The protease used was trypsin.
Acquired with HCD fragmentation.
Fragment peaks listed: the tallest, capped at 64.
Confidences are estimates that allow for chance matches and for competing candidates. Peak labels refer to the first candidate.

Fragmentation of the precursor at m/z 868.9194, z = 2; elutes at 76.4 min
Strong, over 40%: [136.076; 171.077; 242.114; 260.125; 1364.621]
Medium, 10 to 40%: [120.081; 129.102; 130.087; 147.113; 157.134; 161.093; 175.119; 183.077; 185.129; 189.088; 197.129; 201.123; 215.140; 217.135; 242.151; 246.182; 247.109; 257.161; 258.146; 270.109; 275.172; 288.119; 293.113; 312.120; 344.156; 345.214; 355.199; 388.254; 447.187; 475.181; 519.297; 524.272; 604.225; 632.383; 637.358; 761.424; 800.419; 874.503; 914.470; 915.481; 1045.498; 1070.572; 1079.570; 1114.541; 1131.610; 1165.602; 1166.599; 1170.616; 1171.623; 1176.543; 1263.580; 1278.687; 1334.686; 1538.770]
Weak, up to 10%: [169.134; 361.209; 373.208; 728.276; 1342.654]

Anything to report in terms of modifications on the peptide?
No, nothing to report.

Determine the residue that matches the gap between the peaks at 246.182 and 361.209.
Peak-to-peak difference 115.027; matches aspartate (D), residue mass 115.027.

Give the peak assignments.
147.113 is y1, 246.182 is y2, 361.209 is y3, 524.272 is y4, 637.358 is y5, 800.419 is y6, 914.470 is y7, 1045.498 is y8, 1176.543 is y9, 1263.580 is y10, 1364.621 is y11, 189.088 is b2, 260.125 is b3, 373.208 is b4, 129.102 is y1-H2O, 130.087 is y1-NH3, 171.077 is b2-H2O, 242.114 is b3-H2O, 355.199 is b4-H2O, 161.093 is a2, 345.214 is a4, 157.134 is internal-AI-CO, 185.129 is internal-AI, 197.129 is internal-IT-H2O, 215.140 is internal-IT, 136.076 is imm. Y, 915.481 is y7 iso1

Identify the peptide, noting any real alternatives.
TSAITSMMNYLYDVK (0.99)